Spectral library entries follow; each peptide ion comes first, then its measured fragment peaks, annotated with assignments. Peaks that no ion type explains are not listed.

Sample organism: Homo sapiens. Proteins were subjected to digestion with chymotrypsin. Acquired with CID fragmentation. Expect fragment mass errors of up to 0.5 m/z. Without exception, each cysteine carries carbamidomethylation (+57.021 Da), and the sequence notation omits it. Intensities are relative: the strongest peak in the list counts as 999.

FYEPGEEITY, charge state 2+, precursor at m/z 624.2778
182.15 35 y1
283.20 262 a2 or y2
311.17 189 b2
396.24 63 y3
440.20 469 b3
441.14 71 b3 13C
507.28 37 y4-H2O
525.27 489 y4
526.26 86 y4 13C
537.29 23 b4
615.56 175 precursor-H2O²⁺
723.33 602 b6
724.30 165 b6 13C
790.34 24 y7-H2O
791.36 14 y7-H2O 13C
808.35 999 y7
809.41 291 y7 13C
852.32 136 b7
853.28 47 b7 13C
965.39 269 b8
966.41 85 b8 13C
1048.47 22 b9-H2O
1066.43 272 b9
1067.43 97 b9 13C
P(correct): 99%